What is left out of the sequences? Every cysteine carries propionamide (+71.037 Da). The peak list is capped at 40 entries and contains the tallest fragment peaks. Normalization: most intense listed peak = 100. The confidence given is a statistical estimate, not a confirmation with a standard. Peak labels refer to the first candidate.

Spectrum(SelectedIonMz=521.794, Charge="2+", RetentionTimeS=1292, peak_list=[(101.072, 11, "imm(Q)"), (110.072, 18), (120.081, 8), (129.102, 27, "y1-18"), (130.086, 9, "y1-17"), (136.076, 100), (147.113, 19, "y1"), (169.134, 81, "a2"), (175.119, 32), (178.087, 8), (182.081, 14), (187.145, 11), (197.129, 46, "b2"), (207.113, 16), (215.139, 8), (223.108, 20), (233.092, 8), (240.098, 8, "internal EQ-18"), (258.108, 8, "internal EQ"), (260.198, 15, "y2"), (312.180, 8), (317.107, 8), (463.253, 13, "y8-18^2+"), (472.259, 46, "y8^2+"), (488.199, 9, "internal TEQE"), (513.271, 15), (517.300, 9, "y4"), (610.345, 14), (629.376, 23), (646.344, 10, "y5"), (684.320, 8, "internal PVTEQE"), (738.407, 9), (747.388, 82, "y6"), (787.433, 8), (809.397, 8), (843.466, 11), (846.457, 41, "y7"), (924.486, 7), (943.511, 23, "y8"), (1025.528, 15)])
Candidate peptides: {"VPVTEQELK": "99%"}
Chemical formula: C46H79N11O16
Calculated monoisotopic mass: 1041.5706 Da
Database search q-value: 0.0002
Precursor neutral mass: 1041.573 Da

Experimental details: Enzymatic digestion was performed using trypsin. Acquired on Q Exactive.